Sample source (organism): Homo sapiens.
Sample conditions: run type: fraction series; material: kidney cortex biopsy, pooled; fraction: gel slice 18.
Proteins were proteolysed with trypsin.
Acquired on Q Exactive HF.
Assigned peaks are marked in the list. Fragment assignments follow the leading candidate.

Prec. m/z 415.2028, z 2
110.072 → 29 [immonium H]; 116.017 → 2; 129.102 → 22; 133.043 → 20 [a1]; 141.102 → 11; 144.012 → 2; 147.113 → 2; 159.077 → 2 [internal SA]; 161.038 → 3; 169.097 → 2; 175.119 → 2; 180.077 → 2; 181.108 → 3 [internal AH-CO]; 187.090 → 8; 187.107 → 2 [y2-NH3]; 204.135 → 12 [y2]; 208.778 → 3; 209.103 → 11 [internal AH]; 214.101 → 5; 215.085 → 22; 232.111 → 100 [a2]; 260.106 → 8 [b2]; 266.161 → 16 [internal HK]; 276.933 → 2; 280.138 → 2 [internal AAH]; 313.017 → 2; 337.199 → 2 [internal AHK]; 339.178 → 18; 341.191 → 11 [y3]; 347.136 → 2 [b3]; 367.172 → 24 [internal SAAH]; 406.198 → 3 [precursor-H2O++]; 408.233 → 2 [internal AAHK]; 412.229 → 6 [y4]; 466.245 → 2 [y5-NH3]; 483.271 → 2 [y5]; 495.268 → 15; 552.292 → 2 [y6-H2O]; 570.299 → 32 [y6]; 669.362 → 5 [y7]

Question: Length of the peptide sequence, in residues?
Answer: Length: 8 residues.

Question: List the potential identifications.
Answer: C(+57.02)VSAAHKG, probability 0.99

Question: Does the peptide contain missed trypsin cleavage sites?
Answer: Uncut after K7; total 1.

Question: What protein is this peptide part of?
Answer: MICOS complex subunit MIC25 (CHCHD6, Q9BRQ6), residues 228 to 235.

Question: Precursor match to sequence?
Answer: -0.2 ppm, based on a calculated m/z of 415.2029.